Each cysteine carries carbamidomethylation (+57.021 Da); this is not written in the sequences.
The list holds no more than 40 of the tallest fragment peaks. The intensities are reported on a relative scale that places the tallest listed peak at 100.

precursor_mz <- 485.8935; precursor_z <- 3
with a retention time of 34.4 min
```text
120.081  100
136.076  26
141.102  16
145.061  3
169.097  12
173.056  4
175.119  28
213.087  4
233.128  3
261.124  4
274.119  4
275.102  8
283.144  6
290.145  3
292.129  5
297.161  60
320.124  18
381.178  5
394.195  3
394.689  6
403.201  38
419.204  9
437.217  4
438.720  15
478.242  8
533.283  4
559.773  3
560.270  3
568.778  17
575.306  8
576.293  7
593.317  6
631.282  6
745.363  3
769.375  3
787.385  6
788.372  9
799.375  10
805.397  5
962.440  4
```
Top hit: DGFYPAPDFRDR
Match confidence: almost certain
Modifications: none
Calculated mass: 1454.6579 Da
Intensity explained: 91%
Bonds covered: 7 of 11
Organism: Homo sapiens
Precursor neutral mass: 1454.659 Da
Residues the ladder does not order: D1-G2, Y4-P5, P7-D8, F9-R10
Fragment annotation: 175.119 -> y1+, 290.145 -> y2+, 593.317 -> y4+, 297.161 -> y4++, 805.397 -> y6+, 403.201 -> y6++, 438.720 -> y7++, 568.778 -> y9++, 173.056 -> b2+, 320.124 -> b3+, 575.306 -> y4-H2O+, 576.293 -> y4-NH3+, 787.385 -> y6-H2O+, 788.372 -> y6-NH3+, 394.195 -> y6-H2O++, 394.689 -> y6-NH3++, 478.242 -> y8-H2O++, 559.773 -> y9-H2O++, 560.270 -> y9-NH3++, 145.061 -> a2+, 292.129 -> a3+, 141.102 -> internal PA-CO, 169.097 -> internal PA, 213.087 -> internal PD, 233.128 -> internal YP-CO, 261.124 -> internal YP, 381.178 -> internal PAPD, 419.204 -> internal DFR, 631.282 -> internal PDFRD, 120.081 -> immonium F, 136.076 -> immonium Y

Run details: The biological material was derived from Homo sapiens. Digestion: trypsin. Note that fragmentation was by HCD.